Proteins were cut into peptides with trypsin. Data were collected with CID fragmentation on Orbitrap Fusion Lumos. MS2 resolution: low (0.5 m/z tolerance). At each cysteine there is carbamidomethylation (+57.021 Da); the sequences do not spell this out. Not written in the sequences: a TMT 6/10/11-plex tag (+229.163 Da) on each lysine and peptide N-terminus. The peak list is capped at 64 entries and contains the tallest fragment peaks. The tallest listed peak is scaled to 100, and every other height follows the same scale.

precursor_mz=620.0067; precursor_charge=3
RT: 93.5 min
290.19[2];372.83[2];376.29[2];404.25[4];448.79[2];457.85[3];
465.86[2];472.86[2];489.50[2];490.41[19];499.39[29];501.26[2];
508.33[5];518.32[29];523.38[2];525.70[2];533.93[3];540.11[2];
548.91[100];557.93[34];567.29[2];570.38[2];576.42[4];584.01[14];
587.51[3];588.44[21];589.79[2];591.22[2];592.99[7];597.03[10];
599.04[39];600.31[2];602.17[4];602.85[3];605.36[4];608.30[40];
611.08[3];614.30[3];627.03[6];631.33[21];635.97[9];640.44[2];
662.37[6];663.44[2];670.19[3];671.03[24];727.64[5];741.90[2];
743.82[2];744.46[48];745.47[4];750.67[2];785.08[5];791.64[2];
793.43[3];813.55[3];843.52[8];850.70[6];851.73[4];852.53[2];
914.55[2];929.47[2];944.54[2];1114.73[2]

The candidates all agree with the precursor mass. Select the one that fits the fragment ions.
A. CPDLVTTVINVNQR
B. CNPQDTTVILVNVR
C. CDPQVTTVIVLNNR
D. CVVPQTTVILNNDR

The answer is D.

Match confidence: very high
Ions assigned: 290.19: y2; 404.25: y3; 499.39: b7-H2O++; 501.26: y4-NH3; 508.33: b7++; 518.32: y4; 523.38: y9++; 548.91: b8-H2O++; 557.93: b8++; 570.38: b3-H2O; 587.51: y10++; 588.44: b3; 605.36: b9-H2O++; 631.33: y5; 635.97: y11++; 671.03: b10++; 744.46: y6; 745.47: y6 M+1; 785.08: b12++; 813.55: b5; 843.52: y7; 914.55: b6; 944.54: y8; 1114.73: b8